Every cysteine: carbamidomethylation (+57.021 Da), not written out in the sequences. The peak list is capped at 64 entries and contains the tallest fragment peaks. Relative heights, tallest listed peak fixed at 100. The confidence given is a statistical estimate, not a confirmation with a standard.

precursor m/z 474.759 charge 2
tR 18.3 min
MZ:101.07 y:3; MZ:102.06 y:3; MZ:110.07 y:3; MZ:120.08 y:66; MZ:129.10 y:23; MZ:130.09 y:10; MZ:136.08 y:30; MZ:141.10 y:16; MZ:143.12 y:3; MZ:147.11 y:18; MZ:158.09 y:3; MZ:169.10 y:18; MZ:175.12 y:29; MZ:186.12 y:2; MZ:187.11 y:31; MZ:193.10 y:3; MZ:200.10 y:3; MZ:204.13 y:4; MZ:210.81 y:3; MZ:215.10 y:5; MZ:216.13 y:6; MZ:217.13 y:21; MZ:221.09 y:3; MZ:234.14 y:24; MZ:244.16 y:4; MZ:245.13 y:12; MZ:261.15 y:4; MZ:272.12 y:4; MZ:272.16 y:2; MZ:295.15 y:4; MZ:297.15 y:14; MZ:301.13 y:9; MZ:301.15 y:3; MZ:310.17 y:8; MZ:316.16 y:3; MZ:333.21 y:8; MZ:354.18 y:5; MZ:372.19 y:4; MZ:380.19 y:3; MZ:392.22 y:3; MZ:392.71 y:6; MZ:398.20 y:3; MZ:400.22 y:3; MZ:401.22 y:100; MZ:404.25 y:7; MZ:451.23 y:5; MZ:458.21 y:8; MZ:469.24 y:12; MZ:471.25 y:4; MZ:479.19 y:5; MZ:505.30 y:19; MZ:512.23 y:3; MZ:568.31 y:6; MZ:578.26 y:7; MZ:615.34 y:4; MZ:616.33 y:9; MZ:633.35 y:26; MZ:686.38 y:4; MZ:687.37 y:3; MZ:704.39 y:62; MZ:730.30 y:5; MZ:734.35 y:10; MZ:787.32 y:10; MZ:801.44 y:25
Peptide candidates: {"FPAQTAVSK": "99%"}
Molecular formula: C43H69N11O13; Calculated monoisotopic mass: 947.5076 Da; Backbone bonds with an ion: 8 of 8; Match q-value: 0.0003; From protein: Uncharacterized protein LOC116306860 (LOC116306860, A0A6P8J081); Residues the ladder does not order: none
Fragment annotation: 101.07 (Q immonium) | 120.08 (F immonium) | 129.10 (y1-H2O) | 130.09 (y1-NH3) | 141.10 (int. PA-CO) | 147.11 (y1) | 169.10 (int. PA) | 187.11 (int. VS) | 200.10 (int. AQ) | 216.13 (y2-H2O) | 217.13 (a2) | 234.14 (y2) | 245.13 (b2) | 272.16 (int. TAV) | 297.15 (int. PAQ) | 301.15 (int. AQT) | 316.16 (b3) | 333.21 (y3) | 372.19 (int. AQTA) | 392.22 (y8-H2O(2+)) | 392.71 (y8-NH3(2+)) | 398.20 (int. PAQT) | 400.22 (int. QTAV) | 401.22 (y8(2+)) | 404.25 (y4) | 469.24 (int. PAQTA) | 505.30 (y5) | 568.31 (int. PAQTAV) | 615.34 (y6-H2O) | 616.33 (y6-NH3) | 633.35 (y6) | 686.38 (y7-H2O) | 704.39 (y7) | 801.44 (y8)

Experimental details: The specimen is from Actinia fragacea. The peptides result from digestion with trypsin. Run on Q Exactive HF, fragmented with HCD.